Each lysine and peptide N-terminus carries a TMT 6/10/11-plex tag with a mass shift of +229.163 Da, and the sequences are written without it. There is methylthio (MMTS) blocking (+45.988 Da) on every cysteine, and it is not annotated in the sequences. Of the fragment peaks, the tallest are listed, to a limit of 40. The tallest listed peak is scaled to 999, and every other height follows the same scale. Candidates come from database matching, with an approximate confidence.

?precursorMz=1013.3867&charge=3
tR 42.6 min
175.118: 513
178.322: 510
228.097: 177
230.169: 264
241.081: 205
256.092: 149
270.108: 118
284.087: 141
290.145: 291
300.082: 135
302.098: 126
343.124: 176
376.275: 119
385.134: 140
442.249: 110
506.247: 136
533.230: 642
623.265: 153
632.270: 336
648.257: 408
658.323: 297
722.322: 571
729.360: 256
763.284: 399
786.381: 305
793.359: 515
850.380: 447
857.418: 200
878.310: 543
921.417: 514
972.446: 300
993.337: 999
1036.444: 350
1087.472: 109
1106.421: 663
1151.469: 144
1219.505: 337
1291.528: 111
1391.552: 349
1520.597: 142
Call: M[+15.9949]ESEAGADDS[+79.9663]AEEGDLLDDDDNEDR (99%)
Formula: C111[13C]4H178N30[15N]O61PS | Calculated monoisotopic mass: 3037.1342 Da | Mass error: +1.3 ppm | Backbone bonds with an ion: 18 of 24 | Source protein: Heterogeneous nuclear ribonucleoproteins C1/C2 (Hnrnpc, Q9Z204) | Location: 259-283
Peak labels: 993.337 is y8 | 1106.421 is y9 | 533.230 is y4 | 722.322 is b4 | 878.310 is y7 | 793.359 is b5 | 921.417 is b7 | 175.118 is y1 | 850.380 is b6 | 648.257 is y5 | 763.284 is y6 | 1036.444 is b8 | 1391.552 is y12 | 1219.505 is y10 | 786.381 is b6-CH4SO | 972.446 is b8-CH4SO | 658.323 is b4-CH4SO | 290.145 is y2 | 230.169 is intact tag | 729.360 is b5-CH4SO | 857.418 is b7-CH4SO | 1151.469 is b9 | 1520.597 is y13 | 506.247 is b2 | 302.098 is internal-ADD | 1291.528 is b11-H3PO4 | 442.249 is b2-CH4SO | 1087.472 is b9-CH4SO

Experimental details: The sample originates from Mus musculus. Experimental condition: strain: C57BL/6J; material: quadriceps muscle; extract: TiO2 phosphopeptide enrichment (acetyl-lysine flow-through); sex: female; mixed groups: young, aged, aged + Corylin, pooled reference. The digest was prepared with trypsin. The mass spectrometer used for acquisition was Orbitrap Fusion Lumos.